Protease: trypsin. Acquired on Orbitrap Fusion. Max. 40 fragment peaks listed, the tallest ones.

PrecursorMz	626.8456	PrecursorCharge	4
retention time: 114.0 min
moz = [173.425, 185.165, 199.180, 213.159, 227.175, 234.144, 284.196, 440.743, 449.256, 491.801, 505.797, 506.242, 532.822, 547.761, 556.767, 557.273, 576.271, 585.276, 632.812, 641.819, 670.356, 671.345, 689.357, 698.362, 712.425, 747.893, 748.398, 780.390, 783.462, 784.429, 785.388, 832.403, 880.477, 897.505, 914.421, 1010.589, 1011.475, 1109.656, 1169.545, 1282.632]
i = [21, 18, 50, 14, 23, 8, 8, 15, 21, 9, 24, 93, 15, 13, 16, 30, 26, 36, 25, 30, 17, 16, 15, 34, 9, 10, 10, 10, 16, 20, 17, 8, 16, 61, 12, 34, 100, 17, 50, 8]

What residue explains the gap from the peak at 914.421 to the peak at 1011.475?
The distance between the peaks is 97.054, which fits the residue mass of proline (P), 97.053.

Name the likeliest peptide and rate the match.
ILKEDLANLVIIGTPEDIGEHSK
Estimated confidence: high

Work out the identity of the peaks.
234.144	y2 +SK
557.273	y5 +GEH
670.356	y6 +I
785.388	y7 +D
914.421	y8 +E
1011.475	y9 +P
506.242	y9²⁺
556.767	y10²⁺ +T
1169.545	y11 +G
585.276	y11²⁺
1282.632	y12 +I
641.819	y12²⁺
698.362	y13²⁺ +I
747.893	y14²⁺ +V
227.175	b2 +IL
712.425	b6
783.462	b7 +A
897.505	b8 +N
449.256	b8²⁺
1010.589	b9 +L
505.797	b9²⁺
1109.656	b10 +V
547.761	y10-H2O²⁺
576.271	y11-H2O²⁺
632.812	y12-H2O²⁺
689.357	y13-H2O²⁺
880.477	b8-NH3
440.743	b8-NH3²⁺
199.180	a2
185.165	internal LV-CO
213.159	internal LV
284.196	internal IIG
748.398	y14²⁺ isotope